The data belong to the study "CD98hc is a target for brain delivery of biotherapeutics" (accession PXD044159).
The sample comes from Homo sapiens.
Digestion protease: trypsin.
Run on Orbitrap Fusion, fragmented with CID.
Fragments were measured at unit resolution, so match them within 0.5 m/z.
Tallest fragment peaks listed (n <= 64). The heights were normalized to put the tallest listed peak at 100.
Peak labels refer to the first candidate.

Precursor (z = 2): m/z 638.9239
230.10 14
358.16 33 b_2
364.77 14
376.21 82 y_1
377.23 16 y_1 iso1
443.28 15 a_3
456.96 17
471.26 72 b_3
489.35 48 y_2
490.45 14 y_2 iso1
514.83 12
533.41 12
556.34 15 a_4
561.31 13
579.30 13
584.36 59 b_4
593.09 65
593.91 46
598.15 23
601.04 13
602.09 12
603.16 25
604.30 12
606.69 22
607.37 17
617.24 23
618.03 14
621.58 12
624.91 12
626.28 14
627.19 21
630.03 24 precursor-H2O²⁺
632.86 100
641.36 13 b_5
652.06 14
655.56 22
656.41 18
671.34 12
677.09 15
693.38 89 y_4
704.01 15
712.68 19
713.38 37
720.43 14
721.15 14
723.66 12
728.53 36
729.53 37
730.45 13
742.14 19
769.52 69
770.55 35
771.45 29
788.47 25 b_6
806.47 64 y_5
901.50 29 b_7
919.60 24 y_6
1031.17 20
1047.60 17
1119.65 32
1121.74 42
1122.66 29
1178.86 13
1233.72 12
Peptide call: (+229.16)-GAIIGFIK(+229.16) 99%
Backbone bonds with an ion: 6 of 7 | From protein: Alpha-tubulin N-acetyltransferase 1 (ATAT1, Q5SQI0) | Location: 91-98 | Organism: Homo sapiens | Residues the ladder does not order: G1-A2